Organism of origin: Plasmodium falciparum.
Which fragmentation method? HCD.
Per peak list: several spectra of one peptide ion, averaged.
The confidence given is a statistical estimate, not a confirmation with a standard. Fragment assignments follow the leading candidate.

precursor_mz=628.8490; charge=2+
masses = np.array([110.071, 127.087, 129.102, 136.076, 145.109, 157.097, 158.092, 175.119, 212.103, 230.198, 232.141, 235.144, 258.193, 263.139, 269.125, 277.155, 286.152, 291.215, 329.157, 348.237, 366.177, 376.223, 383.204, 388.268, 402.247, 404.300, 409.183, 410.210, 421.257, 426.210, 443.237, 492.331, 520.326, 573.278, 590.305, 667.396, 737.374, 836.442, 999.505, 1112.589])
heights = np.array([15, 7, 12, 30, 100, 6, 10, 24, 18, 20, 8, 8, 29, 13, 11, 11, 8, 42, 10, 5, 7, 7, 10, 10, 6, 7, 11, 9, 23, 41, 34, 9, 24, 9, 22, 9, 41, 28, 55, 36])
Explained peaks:
175.119,y1
232.141,y2
443.237,y4
590.305,y5
737.374,y6
836.442,y7
999.505,y8
258.193,b1
421.257,b2
520.326,b3
667.396,b4
158.092,y1-NH3
329.157,y3-NH3
426.210,y4-NH3
573.278,y5-NH3
410.210,y7-NH3++
230.198,a1
492.331,a3
212.103,internal PN
235.144,internal YV-CO
263.139,internal YV
269.125,internal PNG
136.076,Y immonium
145.109,intact tag
Putative peptide: [+144.1021]-IYVFFPNGR (99%)
Modifications: an iTRAQ 4-plex tag on the N-terminus
Molecular formula: C59[13C]3H89N14[15N]O13
Theoretical neutral mass: 1255.6835 Da